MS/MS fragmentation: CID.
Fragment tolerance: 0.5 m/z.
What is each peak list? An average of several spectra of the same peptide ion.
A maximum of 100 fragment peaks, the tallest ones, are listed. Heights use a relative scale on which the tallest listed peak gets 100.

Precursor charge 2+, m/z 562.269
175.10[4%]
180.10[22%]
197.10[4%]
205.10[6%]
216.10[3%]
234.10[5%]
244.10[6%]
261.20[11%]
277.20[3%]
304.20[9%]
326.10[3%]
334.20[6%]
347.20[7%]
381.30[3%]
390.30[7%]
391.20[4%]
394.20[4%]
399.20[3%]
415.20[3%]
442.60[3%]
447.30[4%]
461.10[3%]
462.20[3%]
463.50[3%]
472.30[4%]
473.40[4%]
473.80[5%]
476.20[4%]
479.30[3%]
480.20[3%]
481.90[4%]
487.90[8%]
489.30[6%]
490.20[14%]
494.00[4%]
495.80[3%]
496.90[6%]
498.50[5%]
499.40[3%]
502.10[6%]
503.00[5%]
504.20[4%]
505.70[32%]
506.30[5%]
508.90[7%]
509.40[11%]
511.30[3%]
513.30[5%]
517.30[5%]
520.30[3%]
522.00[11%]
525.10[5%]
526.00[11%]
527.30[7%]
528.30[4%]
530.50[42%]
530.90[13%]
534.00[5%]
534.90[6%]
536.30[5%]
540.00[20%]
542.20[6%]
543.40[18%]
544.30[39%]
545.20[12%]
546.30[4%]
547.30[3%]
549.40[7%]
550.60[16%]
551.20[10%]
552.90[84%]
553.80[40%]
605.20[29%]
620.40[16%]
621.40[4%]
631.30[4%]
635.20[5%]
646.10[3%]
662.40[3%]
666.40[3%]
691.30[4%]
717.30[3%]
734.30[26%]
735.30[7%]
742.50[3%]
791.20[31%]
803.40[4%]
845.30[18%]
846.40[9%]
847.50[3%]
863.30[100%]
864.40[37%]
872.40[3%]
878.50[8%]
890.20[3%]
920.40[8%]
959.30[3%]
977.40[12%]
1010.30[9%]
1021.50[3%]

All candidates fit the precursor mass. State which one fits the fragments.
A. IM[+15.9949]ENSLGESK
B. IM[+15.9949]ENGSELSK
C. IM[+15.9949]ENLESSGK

IM[+15.9949]ENGSELSK, listed as B. Ion types: b and y; matched: 11 for A, 13 for B and 10 for C.

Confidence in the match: 0.99
Ions assigned: 863.30 [y(8)]; 552.90 [precursor-H2O++]; 864.40 [y(8) 13C]; 505.70 [y(9)++]; 734.30 [y(7)]; 845.30 [y(8)-H2O]; 620.40 [y(6)]; 977.40 [b(9)]; 261.20 [b(2)]; 1010.30 [y(9)]; 846.40 [y(8)-H2O 13C]; 347.20 [y(3)]; 735.30 [y(7) 13C]; 234.10 [y(2)]; 621.40 [y(6) 13C]; 631.30 [b(6)-NH3]; 872.40 [b(8)-H2O]; 717.30 [y(7)-NH3]; 959.30 [b(9)-H2O]; 216.10 [y(2)-H2O]